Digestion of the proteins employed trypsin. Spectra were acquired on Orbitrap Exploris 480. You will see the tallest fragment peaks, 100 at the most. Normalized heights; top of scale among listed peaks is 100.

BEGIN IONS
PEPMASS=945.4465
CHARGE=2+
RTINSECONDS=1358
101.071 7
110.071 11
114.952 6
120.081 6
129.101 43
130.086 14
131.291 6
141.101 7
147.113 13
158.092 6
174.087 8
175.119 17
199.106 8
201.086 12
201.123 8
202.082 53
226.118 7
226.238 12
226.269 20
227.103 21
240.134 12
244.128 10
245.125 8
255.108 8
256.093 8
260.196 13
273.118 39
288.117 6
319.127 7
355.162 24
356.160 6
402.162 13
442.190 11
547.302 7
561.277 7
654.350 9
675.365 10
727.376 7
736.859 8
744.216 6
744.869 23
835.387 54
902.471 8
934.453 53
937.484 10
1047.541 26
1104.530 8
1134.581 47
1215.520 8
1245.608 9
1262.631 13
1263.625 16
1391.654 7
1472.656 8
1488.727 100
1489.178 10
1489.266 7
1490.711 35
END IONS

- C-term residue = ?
  R, that is, arginine.

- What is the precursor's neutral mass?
  Multiplying (m/z − 1.00728) by 2 gives a neutral mass of 1888.878 Da.

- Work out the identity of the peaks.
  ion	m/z
y1 +R	175.119
y4 +C[Carbamidomethyl]LV	547.302
y5 +Q	675.365
y6 +C[Carbamidomethyl]	835.387
y7 +V	934.453
y8 +L	1047.541
y9 +S	1134.581
y10 +Q	1262.631
y11 +E	1391.654
y12 +P	1488.727
y12^2	744.869
b2 +NS	202.082
b3 +A	273.118
b4 +E	402.162
b11	1215.520
y1-NH3	158.092
y10-NH3	1245.608
b3-H2O	255.108
b3-NH3	256.093
a2	174.087
a3	245.125
EP-CO internal	199.106
AE internal	201.086
SL internal	201.123
EP internal	227.103
SAE internal	288.117
PEQ internal	355.162
PEQS internal	442.190
immonium Q	101.071
y10 isotope	1263.625

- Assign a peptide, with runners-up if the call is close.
  NSAEPEQSLVC[Carbamidomethyl]QC[Carbamidomethyl]LVR
How sure: 99%

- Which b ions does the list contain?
  b2, b3, b4 and b11.

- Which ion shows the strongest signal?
  The signal at m/z 1488.727 is annotated y12: the last 12 residues (PEQSLVCQCLVR), charge 1+.

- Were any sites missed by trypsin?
  No missed sites.

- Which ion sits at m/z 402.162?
  Identity of m/z 402.162: b4 - the first 4 residues (NSAE), charge 1+.